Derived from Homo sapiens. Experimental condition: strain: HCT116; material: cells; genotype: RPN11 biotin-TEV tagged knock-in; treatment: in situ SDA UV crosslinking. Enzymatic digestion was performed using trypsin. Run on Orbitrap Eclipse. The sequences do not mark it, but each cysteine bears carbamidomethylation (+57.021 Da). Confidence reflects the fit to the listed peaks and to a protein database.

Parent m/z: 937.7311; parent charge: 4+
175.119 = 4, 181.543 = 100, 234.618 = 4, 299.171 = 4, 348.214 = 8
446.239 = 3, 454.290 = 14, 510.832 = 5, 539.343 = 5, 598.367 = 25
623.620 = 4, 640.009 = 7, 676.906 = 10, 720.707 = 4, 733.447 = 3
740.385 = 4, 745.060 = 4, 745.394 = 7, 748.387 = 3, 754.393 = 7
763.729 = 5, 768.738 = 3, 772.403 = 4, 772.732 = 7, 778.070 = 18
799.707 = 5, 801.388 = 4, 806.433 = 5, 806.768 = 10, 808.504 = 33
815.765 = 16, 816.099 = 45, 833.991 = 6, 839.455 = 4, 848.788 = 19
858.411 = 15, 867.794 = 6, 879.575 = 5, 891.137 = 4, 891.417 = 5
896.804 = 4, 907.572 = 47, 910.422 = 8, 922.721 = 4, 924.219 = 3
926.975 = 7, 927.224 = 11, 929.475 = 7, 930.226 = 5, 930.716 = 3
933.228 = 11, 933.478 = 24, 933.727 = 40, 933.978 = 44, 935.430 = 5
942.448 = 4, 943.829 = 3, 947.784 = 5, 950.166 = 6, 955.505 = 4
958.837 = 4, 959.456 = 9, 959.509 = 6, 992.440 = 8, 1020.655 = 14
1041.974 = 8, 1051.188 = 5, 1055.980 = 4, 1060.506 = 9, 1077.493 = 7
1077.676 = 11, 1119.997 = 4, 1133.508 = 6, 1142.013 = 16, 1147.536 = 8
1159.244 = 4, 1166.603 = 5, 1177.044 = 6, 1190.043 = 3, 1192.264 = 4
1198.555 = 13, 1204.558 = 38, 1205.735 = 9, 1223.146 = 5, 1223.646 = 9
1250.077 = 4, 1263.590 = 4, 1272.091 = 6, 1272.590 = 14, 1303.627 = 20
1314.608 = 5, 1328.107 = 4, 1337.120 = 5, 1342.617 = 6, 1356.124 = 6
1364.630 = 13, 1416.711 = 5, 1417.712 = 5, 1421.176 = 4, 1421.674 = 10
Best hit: RIQSIPLVIGQFLEAVDQNTAIVGSTTGSNYYVR and a calcium ion in place of two protons (+37.947 Da), position not fixed by the fragments (0.90)
Protein: 26S proteasome regulatory subunit 6B (PSMC4, P43686); Location: 81-114
Labelled peaks: y1 +R 175.119; y6 801.388; y7 +G 858.411; y8 +T 959.456; y9 +T 1060.506; y10 +S 1147.536; y11 +G 1204.558; y12 +V 1303.627; y13 +I 1416.711; y18++ 992.440; y19++ +V 1041.974; y20++ +A 1077.493; y21++ +E 1142.013; y22++ +L 1198.555; y23++ +F 1272.091; y25++ +GQ 1364.630; y26++ +I 1421.176; b5 598.367; b6++ +P 348.214; b7 +L 808.504; b8 +V 907.572; b8++ 454.290; b9 +I 1020.655; b9++ 510.832; b10 +G 1077.676; b10++ 539.343; b11 +Q 1205.735; b12++ +F 676.906; b13++ +L 733.447; b17++ 959.509; b21++ 1166.603; b22++ +I 1223.146; y21-NH3++ 1133.508; y22-NH3++ 1190.043; y25-NH3++ 1356.124; a8 879.575; precursor-H2O++++ 933.228; precursor-NH3++++ 933.478; internal-IGQ 299.171; internal-IGQF 446.239; precursor-NH3++++ isotope 933.727; precursor-NH3++++ 2nd isotope 933.978; b22++ isotope 1223.646; y23++ isotope 1272.590; y13 isotope 1417.712; y26++ isotope 1421.674